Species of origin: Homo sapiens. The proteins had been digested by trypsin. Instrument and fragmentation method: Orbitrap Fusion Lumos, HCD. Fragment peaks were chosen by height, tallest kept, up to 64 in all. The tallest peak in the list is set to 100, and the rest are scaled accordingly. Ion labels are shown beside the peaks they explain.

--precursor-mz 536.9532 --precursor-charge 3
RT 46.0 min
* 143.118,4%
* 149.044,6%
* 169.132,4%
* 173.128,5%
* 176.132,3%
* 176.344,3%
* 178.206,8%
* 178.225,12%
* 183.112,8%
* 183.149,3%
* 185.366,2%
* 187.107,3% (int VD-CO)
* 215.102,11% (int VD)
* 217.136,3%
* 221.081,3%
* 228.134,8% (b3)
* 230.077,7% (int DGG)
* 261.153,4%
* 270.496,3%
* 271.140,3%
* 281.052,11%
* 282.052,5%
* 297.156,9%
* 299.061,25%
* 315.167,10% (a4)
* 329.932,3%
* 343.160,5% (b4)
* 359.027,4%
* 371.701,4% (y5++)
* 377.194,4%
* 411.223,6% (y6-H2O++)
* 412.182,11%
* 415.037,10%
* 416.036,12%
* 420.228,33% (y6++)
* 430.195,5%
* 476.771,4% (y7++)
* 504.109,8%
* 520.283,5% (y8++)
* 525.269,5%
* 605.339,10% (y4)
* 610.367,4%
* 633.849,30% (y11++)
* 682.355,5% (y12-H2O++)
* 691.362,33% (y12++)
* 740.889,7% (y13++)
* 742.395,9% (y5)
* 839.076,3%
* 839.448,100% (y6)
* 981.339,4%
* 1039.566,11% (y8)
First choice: GAVDGGLSIPHSTK[+114.0429]R
Confidence: firm, 99%
Other candidates: n/a
Precursor error: -0.1 ppm
Source protein: Large ribosomal subunit protein uL18 (RPL5, P46777)
Residues: 165-179
Taxon: Homo sapiens
Order not shown by the fragments: G1-A2, G5-L7, S12-R15